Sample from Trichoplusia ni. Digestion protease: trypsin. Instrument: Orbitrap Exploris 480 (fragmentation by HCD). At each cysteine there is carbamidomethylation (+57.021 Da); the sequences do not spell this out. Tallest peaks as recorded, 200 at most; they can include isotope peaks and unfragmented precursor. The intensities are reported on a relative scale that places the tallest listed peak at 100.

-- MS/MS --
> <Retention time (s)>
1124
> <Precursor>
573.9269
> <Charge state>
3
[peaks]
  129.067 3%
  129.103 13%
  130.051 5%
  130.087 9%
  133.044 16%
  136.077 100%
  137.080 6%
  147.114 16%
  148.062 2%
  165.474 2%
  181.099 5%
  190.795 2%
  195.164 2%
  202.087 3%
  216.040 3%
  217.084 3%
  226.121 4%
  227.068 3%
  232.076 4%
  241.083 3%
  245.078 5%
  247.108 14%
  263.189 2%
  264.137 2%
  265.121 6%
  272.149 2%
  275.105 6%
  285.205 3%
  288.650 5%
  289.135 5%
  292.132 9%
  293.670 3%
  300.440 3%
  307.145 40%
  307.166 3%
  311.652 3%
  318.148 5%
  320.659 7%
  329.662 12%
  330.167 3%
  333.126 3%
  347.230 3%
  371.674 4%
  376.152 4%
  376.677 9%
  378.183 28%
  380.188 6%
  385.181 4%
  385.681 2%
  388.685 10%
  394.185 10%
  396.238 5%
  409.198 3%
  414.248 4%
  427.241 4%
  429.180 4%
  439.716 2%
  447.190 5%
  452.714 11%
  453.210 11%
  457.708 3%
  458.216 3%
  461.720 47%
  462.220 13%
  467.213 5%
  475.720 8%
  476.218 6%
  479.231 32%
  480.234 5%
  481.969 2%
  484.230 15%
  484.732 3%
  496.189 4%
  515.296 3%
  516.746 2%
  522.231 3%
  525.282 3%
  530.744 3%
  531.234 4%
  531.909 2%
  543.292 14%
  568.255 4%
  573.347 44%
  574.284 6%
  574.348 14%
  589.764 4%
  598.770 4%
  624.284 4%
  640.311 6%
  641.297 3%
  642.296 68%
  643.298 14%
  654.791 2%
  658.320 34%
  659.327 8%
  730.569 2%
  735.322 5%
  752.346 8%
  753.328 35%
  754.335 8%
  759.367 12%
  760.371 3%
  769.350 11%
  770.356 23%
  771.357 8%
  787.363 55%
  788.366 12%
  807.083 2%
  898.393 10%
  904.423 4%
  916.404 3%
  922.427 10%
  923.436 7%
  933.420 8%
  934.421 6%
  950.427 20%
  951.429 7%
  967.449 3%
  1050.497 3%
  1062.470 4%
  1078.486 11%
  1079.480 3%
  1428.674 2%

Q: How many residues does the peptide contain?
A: Peptide length = 13 residues.

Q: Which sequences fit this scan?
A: RKEEDEYQYTACK [99%]

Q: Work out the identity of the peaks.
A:
- 136.08: Imm-Y
- 642.30: y5+
- 787.36: b6+
- 307.15: y2+
- 753.33: y6-NH3+
- 658.32: b5+
- 479.23: y4+
- 378.18: y3+
- 770.36: y6+
- 950.43: b7+
- 147.11: y1+
- 133.04: Imm-C(cam)
- 543.29: b4+
- 247.11: int YT-H2O
- 643.30: y5+ isotope
- 129.10: y1-H2O+
- 759.37: a6+
- 788.37: b6+ isotope
- 329.66: b5++
- 769.35: b6-H2O+
- 1078.49: b8+
- 922.43: a7+
- 394.19: b6++
- 292.13: int YQ
- 376.68: y6-H2O++
- 130.09: y1-NH3+
- 754.34: y6-NH3+ isotope
- 475.72: b7++
- 933.42: y7+
- 659.33: b5+ isotope
- 771.36: y6+ isotope
- 752.35: y6-H2O+
- 923.44: a7+ isotope
- 951.43: b7+ isotope
- 320.66: b5-H2O++
- 640.31: b5-H2O+
- 265.12: int YT
- 137.08: Imm-Y isotope
- 934.42: y7+ isotope
- 476.22: b7++ isotope
- 396.24: b3-H2O+
- 289.14: y2-H2O+
- 467.21: y7++
- 245.08: int ED
- 480.23: y4+ isotope
- 385.18: b6-H2O++
- 624.28: y5-H2O+
- 531.23: b8-NH3++
- 232.08: int AC
- 568.26: prec-NH3+++
- 414.25: b3+
- 496.19: int YTAC
- 1062.47: y8+
- 285.21: b2+
- 330.17: b5++ isotope
- 227.07: int ED-H2O
- 333.13: int TAC
- 530.74: b8-H2O++
- 760.37: a6+ isotope
- 217.08: int ED-CO
- 641.30: b5-NH3+
- 1050.50: a8+
- 525.28: b4-H2O+
- 515.30: a4+
- 1079.48: b8+ isotope
- 385.68: b6-H2O++ isotope
- 272.15: b4++
- 264.14: int YQ-CO

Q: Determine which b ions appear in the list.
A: b2, b3, b4, b5, b6, b7 and b8.

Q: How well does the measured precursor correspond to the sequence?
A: From the calculated m/z, 573.9263, an error of +1.1 ppm follows.